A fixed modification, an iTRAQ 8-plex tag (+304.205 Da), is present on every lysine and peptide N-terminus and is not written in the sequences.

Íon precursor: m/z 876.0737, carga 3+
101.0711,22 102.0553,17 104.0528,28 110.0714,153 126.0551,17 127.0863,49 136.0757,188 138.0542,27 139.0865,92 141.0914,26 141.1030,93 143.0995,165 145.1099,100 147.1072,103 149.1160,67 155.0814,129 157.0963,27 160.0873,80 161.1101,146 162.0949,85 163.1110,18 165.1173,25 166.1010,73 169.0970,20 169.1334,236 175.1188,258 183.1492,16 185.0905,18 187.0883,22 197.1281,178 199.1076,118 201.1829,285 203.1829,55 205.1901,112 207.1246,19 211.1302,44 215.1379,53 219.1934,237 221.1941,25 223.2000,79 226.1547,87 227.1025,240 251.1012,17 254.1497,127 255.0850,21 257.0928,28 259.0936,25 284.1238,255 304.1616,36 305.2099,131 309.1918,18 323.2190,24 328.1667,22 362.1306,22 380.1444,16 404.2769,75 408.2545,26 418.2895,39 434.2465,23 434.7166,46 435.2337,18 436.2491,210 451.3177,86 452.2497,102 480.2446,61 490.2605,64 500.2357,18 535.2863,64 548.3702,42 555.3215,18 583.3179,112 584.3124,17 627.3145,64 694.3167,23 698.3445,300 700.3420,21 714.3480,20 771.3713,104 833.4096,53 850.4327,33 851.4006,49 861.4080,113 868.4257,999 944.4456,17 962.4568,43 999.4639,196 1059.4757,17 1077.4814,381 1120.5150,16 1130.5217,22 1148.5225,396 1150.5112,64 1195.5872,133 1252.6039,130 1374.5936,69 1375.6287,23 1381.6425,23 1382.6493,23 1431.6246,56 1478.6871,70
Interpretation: MFDYTDAPEGPVMPGSHSVER
Confidence: 0.99
Elemental formula: C107[13C]7H172N29[15N]O37S2; Theoretical neutral mass: 2625.2146 Da; Error: -5.8 ppm; Bonds covered: 18 of 20; Neutral mass: 2625.199 Da; Stretches of unproven order: P11-V12, S18-V19
Ion assignments: 102.0553 -> E immonium, 104.0528 -> M immonium, 110.0714 -> H immonium, 127.0863 -> int GP-CO, 136.0757 -> Y immonium, 141.1030 -> int AP-CO, 155.0814 -> int GP, 169.0970 -> int AP, 169.1334 -> int PV-CO, 175.1188 -> y1+, 197.1281 -> int PV, 199.1076 -> int PE-CO, 227.1025 -> int PE, 254.1497 -> int GPV, 284.1238 -> int DAP, 304.1616 -> y2+, 305.2099 -> intact tag, 328.1667 -> int PVM, 362.1306 -> int DYT-H2O, 380.1444 -> int DYT, 408.2545 -> a1+, 434.7166 -> y8++, 436.2491 -> b1+, 480.2446 -> int PEGPV, 490.2605 -> y4+, 500.2357 -> y9++, 555.3215 -> a2+, 583.3179 -> b2+, 627.3145 -> y5+, 698.3445 -> b3+, 714.3480 -> y6+, 771.3713 -> y7+, 833.4096 -> a4+, 851.4006 -> y8-NH3+, 861.4080 -> b4+, 868.4257 -> y8+, 944.4456 -> b5-H2O+, 962.4568 -> b5+, 999.4639 -> y9+, 1059.4757 -> b6-H2O+, 1077.4814 -> b6+, 1130.5217 -> b7-H2O+, 1148.5225 -> b7+, 1195.5872 -> y11+, 1252.6039 -> y12+, 1374.5936 -> b9+, 1381.6425 -> y13+, 1382.6493 -> y13+ 13C, 1431.6246 -> b10+, 1478.6871 -> y14+

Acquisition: Organism of origin: Acanthochromis polyacanthus. Protease: trypsin. Analysis was carried out on Q Exactive HF.